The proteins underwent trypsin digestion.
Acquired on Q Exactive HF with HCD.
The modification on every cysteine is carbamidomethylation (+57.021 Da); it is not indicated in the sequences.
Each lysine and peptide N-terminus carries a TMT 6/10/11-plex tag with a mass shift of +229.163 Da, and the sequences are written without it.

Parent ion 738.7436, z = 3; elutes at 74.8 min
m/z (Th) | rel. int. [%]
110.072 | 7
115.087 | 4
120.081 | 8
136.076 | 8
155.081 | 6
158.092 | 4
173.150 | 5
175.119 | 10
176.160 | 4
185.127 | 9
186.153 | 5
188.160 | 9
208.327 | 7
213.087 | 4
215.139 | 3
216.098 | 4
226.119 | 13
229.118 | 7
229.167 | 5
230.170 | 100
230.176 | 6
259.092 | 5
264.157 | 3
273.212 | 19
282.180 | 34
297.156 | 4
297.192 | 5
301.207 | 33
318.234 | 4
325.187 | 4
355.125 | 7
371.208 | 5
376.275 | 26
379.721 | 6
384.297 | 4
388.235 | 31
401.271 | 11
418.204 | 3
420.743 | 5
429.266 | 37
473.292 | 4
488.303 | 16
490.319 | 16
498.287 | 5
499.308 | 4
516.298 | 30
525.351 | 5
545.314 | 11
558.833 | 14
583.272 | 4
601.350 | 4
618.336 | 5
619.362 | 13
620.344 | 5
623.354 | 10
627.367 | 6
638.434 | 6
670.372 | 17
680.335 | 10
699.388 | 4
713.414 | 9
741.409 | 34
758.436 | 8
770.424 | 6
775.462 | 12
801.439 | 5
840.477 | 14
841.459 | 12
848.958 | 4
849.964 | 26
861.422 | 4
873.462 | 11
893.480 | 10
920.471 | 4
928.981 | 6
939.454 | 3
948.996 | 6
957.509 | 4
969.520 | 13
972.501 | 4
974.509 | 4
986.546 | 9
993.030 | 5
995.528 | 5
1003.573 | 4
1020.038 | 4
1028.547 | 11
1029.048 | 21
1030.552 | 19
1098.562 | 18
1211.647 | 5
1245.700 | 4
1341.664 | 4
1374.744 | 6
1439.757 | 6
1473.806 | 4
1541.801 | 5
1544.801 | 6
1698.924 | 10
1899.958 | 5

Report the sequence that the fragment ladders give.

Precursor: m/z 738.7436; charge: 3+; neutral mass: 2213.209 Da.

Reading the y ions from the C-terminus, with water plus a proton (19.018) as the start:
y1 376.275: +357.257 = K(+229.16)
y2 490.319: +114.044 = N
y3 619.362: +129.043 = E
y4 775.462: +156.100 = R
y6 1003.573: +228.111 = a gap, perhaps D + L/I, or E + V, or M + P
y8 1245.700: +242.127 = a gap, perhaps E + L/I
y9 1374.744: +129.044 = E
y10 1473.806: +99.062 = V
y(n) 1698.924: +225.118 = a gap, perhaps P + Q
Delta mass, final y ion to intact peptide (MH+): 515.29 = an open gap

b ladder as read from the N-terminus, with a proton (1.007) as the base:
b1 301.207: +300.200 = A with the terminal +229.16
b2 429.266: +128.059 = Q
b3 516.298: +87.032 = S
b5 670.372: +154.074 = a gap, perhaps G + P
b6 741.409: +71.037 = A
b7 840.477: +99.068 = V
b8 969.520: +129.043 = E
b9 1098.562: +129.042 = E
b10 1211.647: +113.085 = L/I
b12 1439.757: +228.110 = a gap, perhaps D + L/I, or E + V, or M + P

What the steps support is AQS{154.074}AVEEL{228.110}RENK; they leave the rest open. Any L could be I.

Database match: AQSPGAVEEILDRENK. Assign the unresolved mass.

The gap of 154.074 is PG, calculated 154.074.
The gap of 228.110 is LD, calculated 228.111.
Its calculated mass is 2213.206 Da, and the precursor gives 2213.209.

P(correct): 0.99
Fragment matches: y(1) at 376.275, y(2) at 490.319, y(3) at 619.362, y(4) at 775.462, y(4)++ at 388.235, y(6) at 1003.573, y(7)++ at 558.833, y(8) at 1245.700, y(8)++ at 623.354, y(9) at 1374.744, y(10) at 1473.806, y(12)++ at 801.439, y(13) at 1698.924, y(13)++ at 849.964, y(14)++ at 893.480, y(15)++ at 957.509, b(1) at 301.207, b(2) at 429.266, b(3) at 516.298, b(5) at 670.372, b(6) at 741.409, b(7) at 840.477, b(8) at 969.520, b(9) at 1098.562, b(10) at 1211.647, b(12) at 1439.757, y(2)-NH3 at 473.292, y(3)-H2O at 601.350, y(4)-NH3 at 758.436, y(4)-NH3++ at 379.721, y(5)-NH3 at 873.462, y(6)-NH3 at 986.546, y(13)-NH3++ at 841.459, y(15)-NH3++ at 948.996, b(3)-H2O at 498.287, a(1) at 273.212, a(2) at 401.271, a(3) at 488.303, a(6) at 713.414, internal-PG at 155.081, internal-QS at 216.098, internal-PGA at 226.119, internal-VE at 229.118, internal-EE at 259.092, internal-PGAV at 325.187, internal-PGAVEE at 583.272, whole tag at 230.170